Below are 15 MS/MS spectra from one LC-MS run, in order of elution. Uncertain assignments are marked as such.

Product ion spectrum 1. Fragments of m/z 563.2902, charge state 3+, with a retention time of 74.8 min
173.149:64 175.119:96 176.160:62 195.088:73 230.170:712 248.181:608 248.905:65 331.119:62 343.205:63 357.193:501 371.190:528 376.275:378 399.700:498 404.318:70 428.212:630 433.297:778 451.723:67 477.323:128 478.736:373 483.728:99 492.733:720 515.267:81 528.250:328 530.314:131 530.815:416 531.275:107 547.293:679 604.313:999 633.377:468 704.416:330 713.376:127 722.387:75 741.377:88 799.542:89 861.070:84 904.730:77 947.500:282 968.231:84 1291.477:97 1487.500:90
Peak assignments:
m/z 195.088: GH internal
m/z 230.170: whole tag
m/z 371.190: b(5)++
m/z 376.275: y(1)+
m/z 399.700: b(6)++
m/z 428.212: b(7)++
m/z 433.297: y(2)+
m/z 483.728: b(8)-H2O++
m/z 492.733: b(8)++
m/z 528.250: b(9)++
m/z 547.293: b(3)+
m/z 604.313: b(4)+
m/z 633.377: y(4)+
m/z 704.416: y(5)+
m/z 713.376: a(5)+
m/z 741.377: b(5)+
m/z 947.500: y(8)+
Top candidate: [+229.1629]-TTN[+0.9840]GHGGEAAEGK[+229.1629]
Chance of being right: 85%
Could also be: -
Bonds covered: 9 of 12
Protein: Tripartite motif-containing protein 29 (TRIM29, Q14134)
Species: Homo sapiens

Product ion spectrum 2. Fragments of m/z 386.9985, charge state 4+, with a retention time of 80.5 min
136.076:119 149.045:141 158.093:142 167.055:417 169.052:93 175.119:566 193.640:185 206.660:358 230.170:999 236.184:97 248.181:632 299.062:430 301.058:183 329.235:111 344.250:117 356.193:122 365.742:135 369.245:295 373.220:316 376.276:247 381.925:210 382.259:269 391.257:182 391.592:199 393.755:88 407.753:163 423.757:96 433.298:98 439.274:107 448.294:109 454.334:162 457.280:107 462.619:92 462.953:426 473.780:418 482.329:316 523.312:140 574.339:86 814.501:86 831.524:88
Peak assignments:
m/z 158.093: y(1)-NH3+
m/z 175.119: y(1)+
m/z 193.640: b(1)++
m/z 230.170: whole tag
m/z 356.193: y(3)-NH3+
m/z 365.742: y(4)++
m/z 373.220: y(3)+
m/z 391.257: b(6)+++
m/z 391.592: b(6)+++ 13C
m/z 407.753: b(5)++
m/z 473.780: y(6)++
m/z 482.329: b(2)-NH3+
m/z 523.312: y(7)++
m/z 574.339: SEK[+229.1629] internal
m/z 814.501: b(5)+
Top candidate: [+229.1629]-RIVSEK[+229.1629]PTR picked at isotope +1
Chance of being right: 99%
Could also be: -
Bonds covered: 6 of 8
Protein: Coiled-coil domain-containing protein 9B (CCDC9B, Q6ZUT6)
Species: Homo sapiens

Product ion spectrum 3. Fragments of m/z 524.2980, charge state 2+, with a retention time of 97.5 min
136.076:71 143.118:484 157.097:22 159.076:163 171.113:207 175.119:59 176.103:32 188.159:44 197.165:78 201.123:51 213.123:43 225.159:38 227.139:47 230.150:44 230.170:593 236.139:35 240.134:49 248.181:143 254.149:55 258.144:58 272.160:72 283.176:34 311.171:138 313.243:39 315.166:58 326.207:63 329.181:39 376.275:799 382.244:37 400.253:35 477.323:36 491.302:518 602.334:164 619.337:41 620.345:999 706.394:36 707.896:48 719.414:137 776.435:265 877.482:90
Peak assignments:
m/z 143.118: a(2)+
m/z 157.097: GV internal
m/z 159.076: TG internal
m/z 171.113: b(2)+
m/z 230.170: whole tag
m/z 240.134: TGV-H2O internal
m/z 254.149: b(3)-H2O+
m/z 258.144: TGV internal
m/z 272.160: b(3)+
m/z 311.171: b(4)-H2O+
m/z 329.181: b(4)+
m/z 376.275: y(1)+
m/z 491.302: y(2)+
m/z 602.334: y(3)-H2O+
m/z 620.345: y(3)+
m/z 719.414: y(4)+
m/z 776.435: y(5)+
m/z 877.482: y(6)+
Top candidate: GITGVEDK[+229.1629]
Chance of being right: 99%
Could also be: -
Bonds covered: 6 of 7
Protein: Transketolase (TKT, P29401)
Species: Homo sapiens

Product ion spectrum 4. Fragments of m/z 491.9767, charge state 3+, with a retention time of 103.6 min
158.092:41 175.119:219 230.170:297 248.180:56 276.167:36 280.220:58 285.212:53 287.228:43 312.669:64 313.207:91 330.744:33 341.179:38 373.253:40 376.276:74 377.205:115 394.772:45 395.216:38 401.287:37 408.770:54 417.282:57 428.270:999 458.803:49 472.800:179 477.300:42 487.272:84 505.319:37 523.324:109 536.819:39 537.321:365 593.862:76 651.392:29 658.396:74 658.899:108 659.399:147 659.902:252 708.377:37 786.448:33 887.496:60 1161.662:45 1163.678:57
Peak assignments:
m/z 158.092: y(1)-NH3+
m/z 175.119: y(1)+
m/z 230.170: whole tag
m/z 373.253: b(3)++
m/z 401.287: y(3)+
m/z 408.770: b(4)++
m/z 472.800: b(5)++
m/z 537.321: b(6)++
m/z 593.862: b(7)++
m/z 786.448: y(7)+
m/z 887.496: y(8)+
Top candidate: [+229.1629]-K[+229.1629]TGAQELLR
Chance of being right: 99%
Could also be: -
Bonds covered: 8 of 8
Protein: Gelsolin (GSN, P06396)
Species: Homo sapiens

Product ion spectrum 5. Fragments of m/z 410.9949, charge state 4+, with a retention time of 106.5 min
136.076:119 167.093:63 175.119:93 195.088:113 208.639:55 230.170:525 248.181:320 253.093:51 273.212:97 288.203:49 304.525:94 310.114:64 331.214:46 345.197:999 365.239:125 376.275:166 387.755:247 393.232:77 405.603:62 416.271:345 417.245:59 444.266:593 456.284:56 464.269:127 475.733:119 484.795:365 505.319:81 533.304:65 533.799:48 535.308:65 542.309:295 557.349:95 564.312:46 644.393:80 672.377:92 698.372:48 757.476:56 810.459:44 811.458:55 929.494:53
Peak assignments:
m/z 167.093: GH-CO internal
m/z 195.088: GH internal
m/z 230.170: whole tag
m/z 304.525: y(5)+++
m/z 310.114: DGH internal
m/z 331.214: y(3)++
m/z 345.197: b(1)+
m/z 376.275: y(1)+
m/z 387.755: y(4)++
m/z 416.271: a(2)+
m/z 444.266: b(2)+
m/z 456.284: y(5)++
m/z 464.269: GHLR internal
m/z 484.795: y(6)++
m/z 505.319: y(2)+
m/z 533.304: y(7)-H2O++
m/z 533.799: y(7)-NH3++
m/z 542.309: y(7)++
m/z 557.349: b(3)+
m/z 644.393: y(3)-NH3+
m/z 672.377: b(4)+
m/z 757.476: y(4)-NH3+
Top candidate: [+229.1629]-DVLDGHLREK[+229.1629] picked at isotope +1
Chance of being right: 99%
Could also be: -
Bonds covered: 9 of 9
Protein: Desmoplakin (DSP, P15924)
Species: Homo sapiens

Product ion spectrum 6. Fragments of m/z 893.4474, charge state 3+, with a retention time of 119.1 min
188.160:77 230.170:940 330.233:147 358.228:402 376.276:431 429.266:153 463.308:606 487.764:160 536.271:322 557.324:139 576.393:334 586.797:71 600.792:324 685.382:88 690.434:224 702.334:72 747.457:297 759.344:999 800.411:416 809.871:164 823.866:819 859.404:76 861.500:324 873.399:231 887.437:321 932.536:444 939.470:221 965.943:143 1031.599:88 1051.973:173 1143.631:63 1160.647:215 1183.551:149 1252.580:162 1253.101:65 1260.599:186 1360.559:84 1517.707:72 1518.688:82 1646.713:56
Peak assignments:
m/z 230.170: whole tag
m/z 330.233: a(1)+
m/z 358.228: b(1)+
m/z 376.276: y(1)+
m/z 429.266: b(2)+
m/z 463.308: y(2)+
m/z 536.271: b(7)++
m/z 557.324: b(3)+
m/z 576.393: y(3)+
m/z 600.792: b(8)++
m/z 685.382: b(4)+
m/z 690.434: y(4)+
m/z 747.457: y(5)+
m/z 759.344: b(11)++
m/z 800.411: b(5)+
m/z 823.866: b(12)++
m/z 861.500: y(6)+
m/z 873.399: b(13)++
m/z 887.437: p-NH3+++
m/z 932.536: y(7)+
m/z 939.470: y(15)++
m/z 965.943: b(15)++
m/z 1031.599: y(8)+
m/z 1143.631: y(9)-NH3+
m/z 1160.647: y(9)+
m/z 1183.551: b(8)-NH3+
m/z 1646.713: b(12)+
Top candidate: [+229.1629]-QAQQDRDEMADEVANGNLSK[+229.1629] picked at isotope +1
Chance of being right: 99%
Could also be: -
Bonds covered: 16 of 19
Protein: Myosin-14 (MYH14, Q7Z406)
Species: Homo sapiens

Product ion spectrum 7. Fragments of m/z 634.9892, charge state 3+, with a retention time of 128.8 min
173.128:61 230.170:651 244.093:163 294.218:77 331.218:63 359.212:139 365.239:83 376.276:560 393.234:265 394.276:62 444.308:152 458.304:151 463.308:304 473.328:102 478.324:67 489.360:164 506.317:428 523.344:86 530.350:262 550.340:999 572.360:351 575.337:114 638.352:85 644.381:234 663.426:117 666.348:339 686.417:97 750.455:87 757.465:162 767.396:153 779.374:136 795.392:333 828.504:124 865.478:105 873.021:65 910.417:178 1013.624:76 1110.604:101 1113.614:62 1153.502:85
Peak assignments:
m/z 230.170: whole tag
m/z 244.093: N[+0.9840]Q internal
m/z 365.239: a(1)+
m/z 376.276: y(1)+
m/z 393.234: b(1)+
m/z 463.308: y(2)+
m/z 478.324: a(2)+
m/z 506.317: b(2)+
m/z 550.340: y(3)+
m/z 638.352: a(3)+
m/z 663.426: y(4)+
m/z 666.348: b(3)+
m/z 750.455: y(5)+
m/z 767.396: a(4)+
m/z 795.392: b(4)+
m/z 865.478: y(6)+
m/z 910.417: b(5)+
m/z 1153.502: b(7)+
Top candidate: [+229.1629]-YIC[+57.0215]EN[+0.9840]QDSISSK[+229.1629]
Chance of being right: 98%
Could also be: -
Bonds covered: 11 of 11
Protein: Albumin (ALB, P02768)
Species: Homo sapiens

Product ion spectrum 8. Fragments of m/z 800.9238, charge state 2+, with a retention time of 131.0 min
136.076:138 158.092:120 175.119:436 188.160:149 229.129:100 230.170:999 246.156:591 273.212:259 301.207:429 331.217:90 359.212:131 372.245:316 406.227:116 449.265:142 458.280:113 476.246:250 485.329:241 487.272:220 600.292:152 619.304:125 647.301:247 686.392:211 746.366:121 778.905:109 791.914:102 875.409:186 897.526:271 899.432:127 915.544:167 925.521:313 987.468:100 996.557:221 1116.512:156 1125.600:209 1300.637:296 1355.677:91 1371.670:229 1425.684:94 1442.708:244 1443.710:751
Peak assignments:
m/z 158.092: y(1)-NH3+
m/z 175.119: y(1)+
m/z 229.129: y(2)-NH3+
m/z 230.170: whole tag
m/z 246.156: y(2)+
m/z 273.212: a(1)+
m/z 301.207: b(1)+
m/z 372.245: b(2)+
m/z 476.246: y(4)+
m/z 485.329: b(3)+
m/z 791.914: p-H2O++
m/z 897.526: a(7)+
m/z 925.521: b(7)+
m/z 987.468: y(9)+
m/z 996.557: b(8)+
m/z 1116.512: y(10)+
m/z 1125.600: b(9)+
m/z 1300.637: y(12)+
m/z 1355.677: b(11)+
Top candidate: [+229.1629]-AALED[-18.0106]TLAETEAR
Chance of being right: 65%
Could also be: [+229.1629]-AALEDT[-18.0106]LAETEAR, 15%; [+229.1629]-AALE[-18.0106]DTLAETEAR, 5%
Positional isomers that this scan does not fully resolve.
Protein: Keratin, type I cytoskeletal 19 (KRT19, P08727)
Species: Homo sapiens

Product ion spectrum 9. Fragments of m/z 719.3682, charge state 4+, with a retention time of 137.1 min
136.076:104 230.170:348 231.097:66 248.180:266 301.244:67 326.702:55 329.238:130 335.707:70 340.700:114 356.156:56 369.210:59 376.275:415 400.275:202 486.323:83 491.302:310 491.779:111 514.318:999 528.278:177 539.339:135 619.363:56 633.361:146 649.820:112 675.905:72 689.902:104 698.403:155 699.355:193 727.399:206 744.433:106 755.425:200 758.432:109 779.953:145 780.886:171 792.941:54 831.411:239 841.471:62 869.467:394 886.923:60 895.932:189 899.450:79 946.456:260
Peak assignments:
m/z 136.076: Y immonium
m/z 230.170: whole tag
m/z 231.097: TE internal
m/z 301.244: a(1)+
m/z 329.238: b(1)+
m/z 356.156: NPSG internal
m/z 376.275: y(1)+
m/z 400.275: b(2)+
m/z 486.323: a(3)+
m/z 514.318: b(3)+
m/z 528.278: y(7)++
m/z 539.339: y(2)+
m/z 649.820: y(9)++
m/z 698.403: b(5)+
m/z 699.355: y(10)++
m/z 727.399: y(4)+
m/z 755.425: b(6)+
m/z 780.886: y(11)++
m/z 831.411: y(12)++
m/z 841.471: a(7)+
m/z 869.467: b(7)+
m/z 886.923: y(13)-H2O++
m/z 895.932: y(13)++
m/z 899.450: y(6)+
m/z 946.456: y(14)++
Top candidate: [+229.1629]-VANPSGNLTETYVQDRGDGMYK[+229.1629] picked at isotope +1
Chance of being right: 99%
Could also be: -
Bonds covered: 17 of 21
Protein: Filamin-A (FLNA, P21333)
Species: Homo sapiens

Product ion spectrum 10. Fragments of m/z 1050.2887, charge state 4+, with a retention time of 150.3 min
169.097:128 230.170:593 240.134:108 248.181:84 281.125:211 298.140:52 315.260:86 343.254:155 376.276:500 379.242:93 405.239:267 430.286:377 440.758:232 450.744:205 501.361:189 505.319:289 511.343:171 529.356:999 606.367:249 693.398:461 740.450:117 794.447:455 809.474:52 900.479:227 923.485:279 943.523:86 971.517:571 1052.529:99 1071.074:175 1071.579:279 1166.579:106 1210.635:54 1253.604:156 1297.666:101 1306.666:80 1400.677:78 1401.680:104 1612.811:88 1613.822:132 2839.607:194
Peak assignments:
m/z 169.097: AP internal
m/z 230.170: whole tag
m/z 240.134: APA internal
m/z 298.140: PAE internal
m/z 315.260: a(1)+
m/z 343.254: b(1)+
m/z 376.276: y(1)+
m/z 430.286: b(2)+
m/z 501.361: a(3)+
m/z 505.319: y(2)+
m/z 511.343: b(3)-H2O+
m/z 529.356: b(3)+
m/z 606.367: y(3)+
m/z 693.398: y(4)+
m/z 740.450: b(5)+
m/z 794.447: y(5)+
m/z 900.479: b(6)+
m/z 923.485: y(6)+
m/z 943.523: a(7)+
m/z 971.517: b(7)+
m/z 1052.529: y(7)+
m/z 1071.074: b(17)++
m/z 1071.579: b(17)++ 13C
m/z 1166.579: y(8)+
m/z 1210.635: b(10)+
m/z 1253.604: y(9)+
m/z 1297.666: b(11)+
m/z 1306.666: b(22)++
m/z 1400.677: y(10)+
m/z 1401.680: y(10)+ 13C
m/z 1612.811: b(14)+
m/z 1613.822: b(14)+ 13C
Top candidate: [+229.1629]-ISVPNC[+57.0215]APAASSLDGNK[+229.1629]PAESSLAFSNEETSTEK[+229.1629] picked at isotope +2
Chance of being right: 99%
Could also be: -
Bonds covered: 21 of 33
Protein: A-kinase anchor protein 13 (AKAP13, Q12802)
Species: Homo sapiens

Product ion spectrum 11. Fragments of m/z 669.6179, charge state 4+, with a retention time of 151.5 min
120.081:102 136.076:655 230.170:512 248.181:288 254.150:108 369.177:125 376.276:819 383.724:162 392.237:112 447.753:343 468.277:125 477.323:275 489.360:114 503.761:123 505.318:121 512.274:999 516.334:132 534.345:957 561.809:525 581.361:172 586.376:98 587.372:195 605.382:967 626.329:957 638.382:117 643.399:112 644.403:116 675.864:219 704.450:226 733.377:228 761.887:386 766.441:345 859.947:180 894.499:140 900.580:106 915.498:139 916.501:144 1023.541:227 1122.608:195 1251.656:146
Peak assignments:
m/z 136.076: Y immonium
m/z 230.170: whole tag
m/z 376.276: y(1)+
m/z 383.724: b(5)++
m/z 447.753: b(6)++
m/z 468.277: b(2)+
m/z 477.323: y(2)+
m/z 503.761: b(7)-NH3++
m/z 512.274: b(7)++
m/z 516.334: y(3)-H2O+
m/z 534.345: y(3)+
m/z 561.809: b(8)++
m/z 581.361: b(3)+
m/z 587.372: y(4)-H2O+
m/z 605.382: y(4)+
m/z 626.329: b(9)++
m/z 638.382: b(4)+
m/z 675.864: b(10)++
m/z 704.450: y(5)+
m/z 733.377: b(11)++
m/z 761.887: b(12)++
m/z 766.441: b(5)+
m/z 859.947: b(14)-H2O++
m/z 894.499: b(6)+
m/z 1023.541: b(7)+
m/z 1122.608: b(8)+
m/z 1251.656: b(9)+
Top candidate: [+229.1629]-HTLGQQEVEVDGLTAYVAGTK[+229.1629] picked at isotope +1
Chance of being right: 99%
Could also be: -
Bonds covered: 16 of 20
Protein: N-acetylglucosamine-6-phosphate deacetylase (AMDHD2, Q9Y303)
Species: Homo sapiens

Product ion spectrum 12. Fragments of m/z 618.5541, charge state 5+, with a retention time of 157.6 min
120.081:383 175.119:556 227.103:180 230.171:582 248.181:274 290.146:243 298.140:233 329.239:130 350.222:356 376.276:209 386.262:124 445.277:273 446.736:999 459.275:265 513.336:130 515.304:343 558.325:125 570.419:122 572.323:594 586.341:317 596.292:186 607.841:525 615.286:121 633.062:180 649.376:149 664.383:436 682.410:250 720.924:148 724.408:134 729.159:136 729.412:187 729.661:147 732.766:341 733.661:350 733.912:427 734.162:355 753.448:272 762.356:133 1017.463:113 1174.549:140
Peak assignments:
m/z 120.081: F immonium
m/z 175.119: y(1)+
m/z 227.103: PE internal
m/z 230.171: whole tag
m/z 290.146: y(2)+
m/z 298.140: PEA internal
m/z 329.239: b(1)+
m/z 350.222: b(4)++
m/z 446.736: y(7)++
m/z 459.275: b(6)++
m/z 570.419: IVK[+229.1629] internal
m/z 572.323: b(8)++
m/z 596.292: y(10)++
m/z 607.841: b(9)++
m/z 615.286: y(5)-NH3+
m/z 633.062: b(13)+++
m/z 664.383: b(10)++
m/z 682.410: b(4)-NH3+
m/z 720.924: b(11)++
m/z 724.408: y(17)+++
m/z 732.766: b(16)+++
m/z 753.448: b(5)-NH3+
m/z 762.356: y(6)-NH3+
m/z 1174.549: y(10)-NH3+
Top candidate: [+229.1629]-VVRDAFPEAIIVK[+229.1629]PSDIFGREDR picked at isotope +1
Chance of being right: 99%
Could also be: -
Bonds covered: 11 of 22
Protein: NADH dehydrogenase [ubiquinone] 1 alpha subcomplex subunit 9, mitochondrial (NDUFA9, Q16795)
Species: Homo sapiens

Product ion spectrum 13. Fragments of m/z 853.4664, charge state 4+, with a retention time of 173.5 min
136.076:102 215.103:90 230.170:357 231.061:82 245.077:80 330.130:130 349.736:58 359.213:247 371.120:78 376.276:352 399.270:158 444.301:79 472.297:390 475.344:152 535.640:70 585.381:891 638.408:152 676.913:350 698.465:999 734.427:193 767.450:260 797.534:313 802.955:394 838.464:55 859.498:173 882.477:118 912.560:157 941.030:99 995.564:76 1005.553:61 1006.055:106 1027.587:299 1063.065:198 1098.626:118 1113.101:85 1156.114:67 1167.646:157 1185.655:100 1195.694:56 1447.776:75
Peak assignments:
m/z 136.076: Y immonium
m/z 215.103: VD internal
m/z 230.170: whole tag
m/z 231.061: DD internal
m/z 245.077: DE internal
m/z 330.130: VDD internal
m/z 359.213: b(1)+
m/z 376.276: y(1)+
m/z 444.301: a(2)+
m/z 472.297: b(2)+
m/z 475.344: y(2)+
m/z 535.640: y(9)+++
m/z 585.381: b(3)+
m/z 638.408: y(3)+
m/z 676.913: y(7)++
m/z 698.465: b(4)+
m/z 734.427: y(8)++
m/z 767.450: y(4)+
m/z 797.534: b(5)+
m/z 802.955: y(9)++
m/z 859.498: y(10)++
m/z 882.477: y(5)+
m/z 912.560: b(6)+
m/z 941.030: y(11)++
m/z 995.564: y(6)+
m/z 1005.553: y(12)++
m/z 1006.055: y(12)++ 13C
m/z 1027.587: b(7)+
m/z 1063.065: y(13)++
m/z 1098.626: b(8)+
m/z 1156.114: y(15)++
m/z 1167.646: b(9)-H2O+
m/z 1185.655: b(9)+
Top candidate: [+229.1629]-EIILVDDASVDEYLHDK[+229.1629]LDEYVK[+229.1629] picked at isotope +2
Chance of being right: 99%
Could also be: -
Bonds covered: 22 of 22
Protein: Polypeptide N-acetylgalactosaminyltransferase 3 (GALNT3, Q14435)
Species: Homo sapiens

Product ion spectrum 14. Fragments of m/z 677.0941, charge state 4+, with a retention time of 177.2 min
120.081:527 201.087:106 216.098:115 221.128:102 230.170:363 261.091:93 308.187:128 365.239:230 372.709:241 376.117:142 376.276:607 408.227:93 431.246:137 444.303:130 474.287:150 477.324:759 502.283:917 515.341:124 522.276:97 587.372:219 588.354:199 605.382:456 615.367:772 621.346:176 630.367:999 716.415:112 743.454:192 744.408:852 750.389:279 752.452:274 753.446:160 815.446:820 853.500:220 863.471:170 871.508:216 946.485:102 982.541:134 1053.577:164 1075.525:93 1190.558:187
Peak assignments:
m/z 120.081: F immonium
m/z 201.087: EA internal
m/z 216.098: GSA internal
m/z 230.170: whole tag
m/z 261.091: ME internal
m/z 376.117: MED internal
m/z 376.276: y(1)+
m/z 431.246: b(3)+
m/z 474.287: a(4)+
m/z 477.324: y(2)+
m/z 502.283: b(4)+
m/z 587.372: y(3)-H2O+
m/z 588.354: y(3)-NH3+
m/z 605.382: y(3)+
m/z 615.367: b(5)+
m/z 716.415: a(6)+
m/z 744.408: b(6)+
m/z 752.452: y(4)+
m/z 815.446: b(7)+
m/z 853.500: y(5)+
m/z 946.485: b(8)+
m/z 982.541: y(6)+
m/z 1053.577: y(7)+
m/z 1075.525: b(9)+
m/z 1190.558: b(10)+
Top candidate: [+229.1629]-GGSAIEAMEDFTGGVAETFQTK[+229.1629] picked at isotope +1
Chance of being right: 99%
Could also be: -
Bonds covered: 15 of 21
Protein: Calpain-9 (CAPN9, O14815)
Species: Homo sapiens

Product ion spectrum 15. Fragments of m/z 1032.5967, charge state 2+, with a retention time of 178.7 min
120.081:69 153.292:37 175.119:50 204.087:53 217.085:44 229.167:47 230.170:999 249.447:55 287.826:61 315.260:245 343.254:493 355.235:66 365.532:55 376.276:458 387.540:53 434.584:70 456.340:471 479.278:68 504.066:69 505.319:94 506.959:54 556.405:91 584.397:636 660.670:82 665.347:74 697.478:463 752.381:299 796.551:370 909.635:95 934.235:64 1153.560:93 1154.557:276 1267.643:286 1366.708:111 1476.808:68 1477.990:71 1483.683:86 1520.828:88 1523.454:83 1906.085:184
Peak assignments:
m/z 230.170: whole tag
m/z 315.260: a(1)+
m/z 343.254: b(1)+
m/z 355.235: LQL internal
m/z 376.276: y(1)+
m/z 456.340: b(2)+
m/z 505.319: y(2)+
m/z 556.405: a(3)+
m/z 584.397: b(3)+
m/z 665.347: y(3)+
m/z 697.478: b(4)+
m/z 752.381: y(4)+
m/z 796.551: b(5)+
m/z 909.635: b(6)+
m/z 1153.560: y(8)+
m/z 1154.557: y(8)+ 13C
Top candidate: [+229.1629]-LLQLVLGC[+57.0215]AISC[+57.0215]EK[+229.1629] picked at isotope +2
Chance of being right: 99%
Could also be: -
Bonds covered: 10 of 13
Protein: Protein Hook homolog 2 (HOOK2, Q96ED9)
Species: Homo sapiens

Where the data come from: Source species: Homo sapiens. Experimental condition: material: lung tissue; clinical group: never-smoker lung adenocarcinoma without EGFR or ALK alteration; extract: tryptic peptides, high-pH reversed-phase fraction, global proteome; fraction: 12. For digestion, trypsin was used. Run on Q Exactive, fragmented with HCD.